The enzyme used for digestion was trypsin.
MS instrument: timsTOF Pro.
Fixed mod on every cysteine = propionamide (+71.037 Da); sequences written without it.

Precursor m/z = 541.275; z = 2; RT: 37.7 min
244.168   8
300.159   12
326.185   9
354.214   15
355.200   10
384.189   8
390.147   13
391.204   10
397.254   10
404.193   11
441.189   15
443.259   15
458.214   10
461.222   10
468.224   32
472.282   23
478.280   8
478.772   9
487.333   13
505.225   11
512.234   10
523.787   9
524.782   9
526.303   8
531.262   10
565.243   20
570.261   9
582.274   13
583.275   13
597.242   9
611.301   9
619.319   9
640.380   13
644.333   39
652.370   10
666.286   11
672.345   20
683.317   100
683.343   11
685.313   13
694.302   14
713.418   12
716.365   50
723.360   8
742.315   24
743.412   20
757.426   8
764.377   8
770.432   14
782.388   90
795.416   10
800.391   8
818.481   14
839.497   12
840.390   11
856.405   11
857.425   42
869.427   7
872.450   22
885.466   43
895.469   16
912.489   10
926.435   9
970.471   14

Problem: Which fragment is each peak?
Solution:
| m/z | ion |
|---|---|
| 468.224 | y3 |
| 582.274 | y4 |
| 683.317 | y5 |
| 782.388 | y6 |
| 895.469 | y7 |
| 300.159 | b3 |
| 565.243 | y4-NH3 |
| 666.286 | y5-NH3 |
| 764.377 | y6-H2O |
| 390.147 | TNC internal |

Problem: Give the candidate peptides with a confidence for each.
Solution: GELVTNCFK
Posterior probability: 0.99

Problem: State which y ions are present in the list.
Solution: y3, y4, y5, y6 and y7.

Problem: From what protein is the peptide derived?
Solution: Cullin-1 (CUL1, Q13616), residues 588 to 596.

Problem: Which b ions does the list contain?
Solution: b3.

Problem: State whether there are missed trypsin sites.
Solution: No missed sites.